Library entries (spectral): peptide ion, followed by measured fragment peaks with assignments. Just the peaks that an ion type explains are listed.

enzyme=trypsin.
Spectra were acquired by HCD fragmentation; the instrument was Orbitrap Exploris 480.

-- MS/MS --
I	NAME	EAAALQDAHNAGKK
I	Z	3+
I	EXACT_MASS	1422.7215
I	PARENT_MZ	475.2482
#mz, rel_int, label
110.071, 51, Imm-H
129.102, 100, y1-18
130.086, 53, y1-17
147.113, 95, y1
173.092, 26, a2
183.077, 13, b2-18
201.087, 11, b2
254.114, 20, b3-18
325.151, 12, b4-18
484.750, 14, y9^2
517.309, 13, y5
541.290, 25, y10^2
576.810, 17, y11^2
612.329, 9, y12^2
654.371, 16, y6
725.404, 12, y7
840.433, 28, y8
968.490, 10, y9
Assignment confidence: secure

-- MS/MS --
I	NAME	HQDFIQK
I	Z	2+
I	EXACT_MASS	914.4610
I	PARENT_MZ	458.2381
#mz, rel_int, label
110.071, 100, Imm-H
120.081, 20, Imm-F
129.102, 57, y1-18
130.086, 17, y1-17
147.113, 24, y1
249.099, 5, b2-17
257.161, 7, y2-18
258.145, 15, y2-17
266.125, 12, b2
275.172, 3, y2
381.152, 10, b3
391.161, 6, internal-QDF
449.728, 3, p-17^2
500.225, 6, a4
528.220, 30, b4
613.310, 7, a5
641.305, 10, b5
650.353, 3, y5
Assignment confidence: probable

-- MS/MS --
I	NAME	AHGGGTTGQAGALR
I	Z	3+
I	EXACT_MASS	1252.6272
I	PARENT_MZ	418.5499
#mz, rel_int, label
110.071, 13, Imm-H
129.066, 13, internal-AG
141.066, 4, internal-GT-18
158.092, 10, y1-17
159.076, 5, internal-GT
175.119, 35, y1
181.108, 6, a2
186.087, 18, internal-GQ
200.103, 5, internal-QA
209.104, 32, b2
266.125, 7, b3
271.177, 11, y2-17
282.630, 9, b7-18^2
288.203, 12, y2
311.139, 11, b8-18^2
359.241, 11, y3
380.167, 13, b5
399.236, 6, y4-17
416.262, 100, y4
453.222, 5, a6
463.205, 24, b6-18
470.273, 4, y5-17
481.215, 19, b6
487.299, 98, y5
554.268, 4, a7
564.252, 18, b7-18
582.263, 17, b7
598.331, 22, y6-17
615.357, 16, y6
621.274, 9, b8-18
639.284, 9, b8
655.353, 20, y7-17
672.379, 11, y7
767.341, 8, b9
Assignment confidence: secure